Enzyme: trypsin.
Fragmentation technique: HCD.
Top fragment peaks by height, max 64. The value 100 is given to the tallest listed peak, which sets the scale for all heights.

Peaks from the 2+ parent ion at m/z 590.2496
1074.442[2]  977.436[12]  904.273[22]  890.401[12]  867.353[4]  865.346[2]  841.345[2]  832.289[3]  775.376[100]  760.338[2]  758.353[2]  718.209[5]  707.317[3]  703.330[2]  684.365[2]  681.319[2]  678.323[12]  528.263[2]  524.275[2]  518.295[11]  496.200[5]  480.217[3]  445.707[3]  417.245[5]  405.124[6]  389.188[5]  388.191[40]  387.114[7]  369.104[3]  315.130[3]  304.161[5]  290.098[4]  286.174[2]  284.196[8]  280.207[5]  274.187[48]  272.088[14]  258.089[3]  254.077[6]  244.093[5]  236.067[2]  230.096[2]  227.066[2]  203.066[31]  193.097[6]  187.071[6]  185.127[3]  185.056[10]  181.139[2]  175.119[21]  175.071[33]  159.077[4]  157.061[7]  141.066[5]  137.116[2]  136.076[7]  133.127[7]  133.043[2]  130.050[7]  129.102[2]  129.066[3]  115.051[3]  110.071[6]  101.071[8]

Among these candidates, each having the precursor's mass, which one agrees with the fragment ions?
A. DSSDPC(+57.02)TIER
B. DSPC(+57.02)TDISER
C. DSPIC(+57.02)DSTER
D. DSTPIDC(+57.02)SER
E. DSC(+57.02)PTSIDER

Chosen: A (DSSDPC(+57.02)TIER). Count the b and y ions that match: 13 for A, 4 for B, 4 for C, 4 for D and 4 for E.

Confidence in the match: 99%
Peak annotations: {"y1": 175.119, "y2": 304.161, "y3": 417.245, "y4": 518.295, "y5": 678.323, "y6": 775.376, "y6++": 388.191, "y7": 890.401, "y7++": 445.707, "y8": 977.436, "b2": 203.066, "b3": 290.098, "b4": 405.124, "y6-NH3": 758.353, "y8-H2O++": 480.217, "b2-H2O": 185.056, "b3-H2O": 272.088, "b4-H2O": 387.114, "a2": 175.071, "int PC(+57.02)-CO": 230.096, "int PC(+57.02)": 258.089, "immonium C(cam)": 133.043}